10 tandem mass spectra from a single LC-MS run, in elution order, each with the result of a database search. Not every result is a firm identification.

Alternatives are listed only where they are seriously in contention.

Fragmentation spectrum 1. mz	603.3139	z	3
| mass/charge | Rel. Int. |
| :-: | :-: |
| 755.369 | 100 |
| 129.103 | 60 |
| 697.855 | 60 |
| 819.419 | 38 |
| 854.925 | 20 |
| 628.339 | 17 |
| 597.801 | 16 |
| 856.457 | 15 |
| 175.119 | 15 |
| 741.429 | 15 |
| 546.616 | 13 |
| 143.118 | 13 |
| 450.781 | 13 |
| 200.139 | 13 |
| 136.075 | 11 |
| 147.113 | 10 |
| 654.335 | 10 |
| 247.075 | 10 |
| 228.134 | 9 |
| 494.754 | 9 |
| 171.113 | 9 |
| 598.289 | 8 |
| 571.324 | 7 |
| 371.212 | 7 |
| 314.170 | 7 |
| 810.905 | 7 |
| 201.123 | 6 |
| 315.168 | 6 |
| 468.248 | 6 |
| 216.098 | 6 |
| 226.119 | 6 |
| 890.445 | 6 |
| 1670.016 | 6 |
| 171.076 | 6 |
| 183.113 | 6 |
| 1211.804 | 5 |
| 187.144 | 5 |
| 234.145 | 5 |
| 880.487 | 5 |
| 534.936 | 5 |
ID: VAKDSLTYNENEIRR
Est. probability: 98%
Chemical formula: C76H126N24O27
Calculated monoisotopic mass: 1806.9224 Da
Precursor error: -1.4 ppm
Bond coverage: 7 of 14
Identified fragments: y1 at 175.12, y9^2 at 597.80, y10^2 at 654.34, y11^2 at 697.86, y12^2 at 755.37, y13^2 at 819.42, y13^3 at 546.62, y14^2 at 854.93, b2 at 171.11, y13-NH3^2 at 810.91, a2 at 143.12, int. SL-H2O at 183.11, int. AK at 200.14, int. SL at 201.12, int. AKD at 315.17, imm. Y at 136.08

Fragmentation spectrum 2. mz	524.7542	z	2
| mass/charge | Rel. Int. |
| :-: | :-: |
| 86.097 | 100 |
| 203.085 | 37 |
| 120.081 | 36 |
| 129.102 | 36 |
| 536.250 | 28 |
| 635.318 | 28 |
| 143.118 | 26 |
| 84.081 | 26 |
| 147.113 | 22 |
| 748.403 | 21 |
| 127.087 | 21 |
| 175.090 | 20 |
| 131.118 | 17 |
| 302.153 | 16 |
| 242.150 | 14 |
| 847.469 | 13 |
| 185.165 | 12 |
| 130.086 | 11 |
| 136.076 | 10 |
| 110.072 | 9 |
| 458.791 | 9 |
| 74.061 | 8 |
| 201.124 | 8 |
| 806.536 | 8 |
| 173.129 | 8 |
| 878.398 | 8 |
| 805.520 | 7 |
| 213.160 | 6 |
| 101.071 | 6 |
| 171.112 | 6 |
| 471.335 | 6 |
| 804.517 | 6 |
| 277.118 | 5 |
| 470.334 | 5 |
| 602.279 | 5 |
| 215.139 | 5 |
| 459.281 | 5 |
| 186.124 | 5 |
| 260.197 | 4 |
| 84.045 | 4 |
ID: AVFEYYEK
Est. probability: 40%
Identified fragments: y1 at 147.11, y4 at 602.28, y6 at 878.40, b2 at 171.11, y1-H2O at 129.10, y1-NH3 at 130.09, a2 at 143.12, imm. E-H2O at 84.05, imm. K-NH3 at 84.08, imm. F at 120.08, imm. Y at 136.08
Another precursor seems to contribute: AMVLVGGGSMK, 2+, precursor 525.28. Ions: b2 at 203.09, b3 at 302.15, y6 at 536.25, y7 at 635.32, y8 at 748.40, y9 at 847.47

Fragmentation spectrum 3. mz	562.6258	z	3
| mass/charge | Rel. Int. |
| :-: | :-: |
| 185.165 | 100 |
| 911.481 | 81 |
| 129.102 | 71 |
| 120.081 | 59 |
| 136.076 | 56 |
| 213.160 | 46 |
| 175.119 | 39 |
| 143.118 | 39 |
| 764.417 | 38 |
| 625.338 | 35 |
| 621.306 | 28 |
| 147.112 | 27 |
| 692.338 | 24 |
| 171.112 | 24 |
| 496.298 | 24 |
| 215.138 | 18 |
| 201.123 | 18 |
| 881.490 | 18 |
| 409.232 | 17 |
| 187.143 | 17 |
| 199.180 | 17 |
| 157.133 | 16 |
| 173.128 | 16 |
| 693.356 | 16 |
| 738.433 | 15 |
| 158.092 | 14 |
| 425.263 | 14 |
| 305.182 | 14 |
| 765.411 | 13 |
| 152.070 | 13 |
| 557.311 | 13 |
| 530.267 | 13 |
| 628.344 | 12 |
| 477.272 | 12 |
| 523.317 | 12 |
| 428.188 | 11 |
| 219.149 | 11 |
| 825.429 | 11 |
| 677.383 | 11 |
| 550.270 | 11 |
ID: AANAKFDETIEAHLR
Est. probability: 90%
Chemical formula: C73H116N22O24
Calculated monoisotopic mass: 1684.8533 Da
Precursor error: +1.4 ppm
Bond coverage: 5 of 14
Identified fragments: y1 at 175.12, y3 at 425.26, y4 at 496.30, y5 at 625.34, y6 at 738.43, y1-NH3 at 158.09, imm. F at 120.08

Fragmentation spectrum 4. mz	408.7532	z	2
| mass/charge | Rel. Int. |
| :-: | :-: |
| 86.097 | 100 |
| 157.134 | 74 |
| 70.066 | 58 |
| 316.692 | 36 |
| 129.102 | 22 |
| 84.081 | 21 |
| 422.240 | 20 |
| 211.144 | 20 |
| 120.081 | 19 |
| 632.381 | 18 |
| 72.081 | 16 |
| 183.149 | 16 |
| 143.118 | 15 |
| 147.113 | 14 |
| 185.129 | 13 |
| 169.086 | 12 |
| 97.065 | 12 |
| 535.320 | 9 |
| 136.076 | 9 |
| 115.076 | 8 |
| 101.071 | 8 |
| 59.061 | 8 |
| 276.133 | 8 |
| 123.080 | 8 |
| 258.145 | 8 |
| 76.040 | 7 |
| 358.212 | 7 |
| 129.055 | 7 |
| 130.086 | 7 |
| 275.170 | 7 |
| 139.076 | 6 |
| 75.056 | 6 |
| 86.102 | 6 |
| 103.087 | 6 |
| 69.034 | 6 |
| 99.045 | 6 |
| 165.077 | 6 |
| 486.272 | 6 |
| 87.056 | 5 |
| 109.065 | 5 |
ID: ALPLFQK
Est. probability: 90%
Chemical formula: C40H65N9O9
Calculated monoisotopic mass: 815.4905 Da
Precursor error: +1.6 ppm
Bond coverage: 5 of 6
Identified fragments: y1 at 147.11, y2 at 275.17, y3 at 422.24, y4 at 535.32, y5 at 632.38, y5^2 at 316.69, b2 at 185.13, y1-H2O at 129.10, y1-NH3 at 130.09, y2-NH3 at 258.15, a2 at 157.13, int. LP-CO at 183.15, int. LP at 211.14, int. FQ at 276.13, int. PLF at 358.21, int. PLFQ at 486.27, imm. P at 70.07, imm. K-NH3 at 84.08, imm. L/I at 86.10, imm. Q at 101.07, imm. F at 120.08

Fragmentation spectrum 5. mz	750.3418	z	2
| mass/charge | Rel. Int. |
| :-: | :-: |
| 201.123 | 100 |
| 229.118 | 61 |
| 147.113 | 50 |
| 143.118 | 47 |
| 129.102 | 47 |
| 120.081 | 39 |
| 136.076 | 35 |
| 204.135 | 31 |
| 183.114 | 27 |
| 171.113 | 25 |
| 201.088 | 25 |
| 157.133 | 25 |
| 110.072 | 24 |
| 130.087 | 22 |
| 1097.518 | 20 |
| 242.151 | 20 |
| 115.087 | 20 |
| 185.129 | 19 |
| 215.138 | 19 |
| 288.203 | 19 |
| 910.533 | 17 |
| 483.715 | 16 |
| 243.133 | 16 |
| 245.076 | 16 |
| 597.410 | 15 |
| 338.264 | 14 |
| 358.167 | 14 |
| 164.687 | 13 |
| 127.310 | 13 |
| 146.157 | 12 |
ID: unknown

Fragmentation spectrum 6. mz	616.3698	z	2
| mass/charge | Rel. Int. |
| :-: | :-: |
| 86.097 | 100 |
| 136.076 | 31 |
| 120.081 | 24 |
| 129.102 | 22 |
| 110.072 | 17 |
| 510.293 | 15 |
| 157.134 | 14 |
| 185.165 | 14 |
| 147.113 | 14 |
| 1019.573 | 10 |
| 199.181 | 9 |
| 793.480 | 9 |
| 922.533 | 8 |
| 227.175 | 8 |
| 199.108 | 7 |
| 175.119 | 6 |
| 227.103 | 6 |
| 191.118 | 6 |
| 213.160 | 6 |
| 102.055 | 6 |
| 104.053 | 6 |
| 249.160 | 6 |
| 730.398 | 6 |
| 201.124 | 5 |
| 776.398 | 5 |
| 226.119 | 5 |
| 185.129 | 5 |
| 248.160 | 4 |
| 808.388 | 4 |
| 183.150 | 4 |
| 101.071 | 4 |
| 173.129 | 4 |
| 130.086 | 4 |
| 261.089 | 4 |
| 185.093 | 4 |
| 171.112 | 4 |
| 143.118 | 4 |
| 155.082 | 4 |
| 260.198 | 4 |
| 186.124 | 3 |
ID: VIPEGSLYLLK
Est. probability: 85%
Chemical formula: C59H98N12O16
Calculated monoisotopic mass: 1230.7224 Da
Precursor error: +2.2 ppm
Bond coverage: 5 of 10
Identified fragments: y1 at 147.11, y2 at 260.20, y7 at 793.48, y8 at 922.53, y9 at 1019.57, y9^2 at 510.29, b2 at 213.16, y1-H2O at 129.10, y1-NH3 at 130.09, a2 at 185.17, int. SL-CO at 173.13, int. PE-CO at 199.11, int. LL-CO at 199.18, int. SL at 201.12, int. PE at 227.10, int. LL at 227.18, imm. L/I at 86.10, imm. E at 102.06, imm. Y at 136.08

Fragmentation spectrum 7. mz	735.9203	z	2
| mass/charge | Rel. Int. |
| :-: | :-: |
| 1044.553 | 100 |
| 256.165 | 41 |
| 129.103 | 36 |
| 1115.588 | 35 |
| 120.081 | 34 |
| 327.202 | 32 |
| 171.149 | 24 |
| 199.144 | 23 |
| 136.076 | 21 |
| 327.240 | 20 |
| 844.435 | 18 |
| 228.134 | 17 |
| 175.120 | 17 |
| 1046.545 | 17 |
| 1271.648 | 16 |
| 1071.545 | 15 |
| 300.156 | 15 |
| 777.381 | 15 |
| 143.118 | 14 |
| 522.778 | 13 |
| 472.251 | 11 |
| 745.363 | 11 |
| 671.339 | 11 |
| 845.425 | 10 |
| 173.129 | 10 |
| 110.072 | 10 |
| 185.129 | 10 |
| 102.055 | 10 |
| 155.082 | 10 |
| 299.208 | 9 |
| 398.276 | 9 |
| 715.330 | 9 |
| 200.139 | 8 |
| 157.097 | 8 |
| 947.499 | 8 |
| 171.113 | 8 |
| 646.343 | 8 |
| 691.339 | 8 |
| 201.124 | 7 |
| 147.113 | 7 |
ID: unidentified

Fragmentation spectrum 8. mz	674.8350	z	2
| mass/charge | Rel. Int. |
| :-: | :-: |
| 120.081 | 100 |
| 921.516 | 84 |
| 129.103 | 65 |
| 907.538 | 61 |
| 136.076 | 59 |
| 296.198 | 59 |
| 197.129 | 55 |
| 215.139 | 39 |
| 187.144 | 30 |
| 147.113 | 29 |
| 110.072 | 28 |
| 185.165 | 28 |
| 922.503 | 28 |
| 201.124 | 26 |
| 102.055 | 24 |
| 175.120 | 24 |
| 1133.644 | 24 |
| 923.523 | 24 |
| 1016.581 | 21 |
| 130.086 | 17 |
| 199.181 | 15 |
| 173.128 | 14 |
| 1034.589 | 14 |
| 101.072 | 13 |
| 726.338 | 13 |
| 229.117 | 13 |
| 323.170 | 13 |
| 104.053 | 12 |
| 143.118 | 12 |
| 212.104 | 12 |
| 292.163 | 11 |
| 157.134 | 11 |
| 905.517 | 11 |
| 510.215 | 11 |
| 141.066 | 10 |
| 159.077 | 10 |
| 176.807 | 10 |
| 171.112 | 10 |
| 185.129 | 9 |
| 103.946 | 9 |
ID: no confident match

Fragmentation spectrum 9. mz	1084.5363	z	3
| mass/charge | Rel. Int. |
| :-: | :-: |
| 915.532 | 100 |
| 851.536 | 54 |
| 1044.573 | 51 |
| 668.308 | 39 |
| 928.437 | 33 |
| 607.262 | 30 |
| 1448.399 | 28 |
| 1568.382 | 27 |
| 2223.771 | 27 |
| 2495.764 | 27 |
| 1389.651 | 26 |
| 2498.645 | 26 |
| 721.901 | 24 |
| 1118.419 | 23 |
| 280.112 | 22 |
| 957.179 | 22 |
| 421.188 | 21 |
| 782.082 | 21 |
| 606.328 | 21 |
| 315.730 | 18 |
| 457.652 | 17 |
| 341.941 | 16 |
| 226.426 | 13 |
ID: C(+57.02)FIDAIEKDTDTPLGVM(+15.99)DGLEPVLM(+15.99)GLAAK
Est. probability: 60%
Identified fragments: y6 at 606.33, y9 at 915.53, y10 at 1044.57, b3 at 421.19, b5 at 607.26, y9-CH4SO at 851.54, a2 at 280.11

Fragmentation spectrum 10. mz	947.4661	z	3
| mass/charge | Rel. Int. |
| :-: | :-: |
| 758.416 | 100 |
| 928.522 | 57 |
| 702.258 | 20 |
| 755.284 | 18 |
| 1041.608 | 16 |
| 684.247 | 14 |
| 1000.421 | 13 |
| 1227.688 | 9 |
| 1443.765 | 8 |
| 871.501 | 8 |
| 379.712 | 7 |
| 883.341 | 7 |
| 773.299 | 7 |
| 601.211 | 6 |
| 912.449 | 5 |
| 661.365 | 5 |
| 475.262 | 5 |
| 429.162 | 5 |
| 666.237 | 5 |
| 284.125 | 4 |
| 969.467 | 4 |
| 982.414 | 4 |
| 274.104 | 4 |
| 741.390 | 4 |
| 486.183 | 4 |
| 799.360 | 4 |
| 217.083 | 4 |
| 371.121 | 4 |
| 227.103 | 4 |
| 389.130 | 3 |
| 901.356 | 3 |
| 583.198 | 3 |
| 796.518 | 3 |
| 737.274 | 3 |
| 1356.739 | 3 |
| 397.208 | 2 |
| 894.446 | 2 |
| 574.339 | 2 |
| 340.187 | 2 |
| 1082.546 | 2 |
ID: unknown

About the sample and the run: Species in the dataset: Anaerostipes caccae and Pseudoramibacter alactolyticus. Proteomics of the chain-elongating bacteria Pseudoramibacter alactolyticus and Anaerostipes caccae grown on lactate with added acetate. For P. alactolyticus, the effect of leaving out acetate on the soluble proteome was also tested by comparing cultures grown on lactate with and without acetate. Mid-exponential cell pellets lysed by bead beating in deoxycholate/B-PER, TCA precipitation, reduction/alkylation, trypsin digestion, C18 tip cleanup; label-free nanoLC-MS/MS on Q Exactive, C18, positive mode, Top10 DDA. Conditions of this sample: material: cells; time: mid-exponential phase. The proteins were cleaved with trypsin. Fragment spectra were generated by HCD and measured on Q Exactive.